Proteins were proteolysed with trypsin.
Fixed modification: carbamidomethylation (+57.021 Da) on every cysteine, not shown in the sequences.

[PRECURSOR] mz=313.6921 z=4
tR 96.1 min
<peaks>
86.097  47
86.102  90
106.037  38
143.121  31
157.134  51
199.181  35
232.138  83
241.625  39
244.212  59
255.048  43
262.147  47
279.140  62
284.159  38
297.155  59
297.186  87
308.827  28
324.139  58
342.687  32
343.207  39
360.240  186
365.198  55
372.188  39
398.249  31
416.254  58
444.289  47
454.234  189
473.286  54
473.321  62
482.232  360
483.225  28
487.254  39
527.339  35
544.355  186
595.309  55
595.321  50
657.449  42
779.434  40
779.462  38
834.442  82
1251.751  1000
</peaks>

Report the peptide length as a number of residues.
Residue count: 11.

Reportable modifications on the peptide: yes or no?
No, none.

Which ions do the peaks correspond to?
360.240 y3 +GRK; 473.321 y4 +I; 544.355 y5 +A; 657.449 y6 +I; 482.232 b4; 595.309 b5 +I; 779.434 b7 +IA; 343.207 y3-17; 527.339 y5-17; 454.234 a4; 1251.751 precursor; 86.097 imm(L/I)

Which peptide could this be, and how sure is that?
MRGHIIAIGRK
Probability: 99%
Lower-ranked matches: -

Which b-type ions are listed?
b4, b5 and b7.

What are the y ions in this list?
y3, y4, y5 and y6.

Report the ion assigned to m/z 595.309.
Ion b5 is the peak at m/z 595.309: the first 5 residues (MRGHI), charge 1+.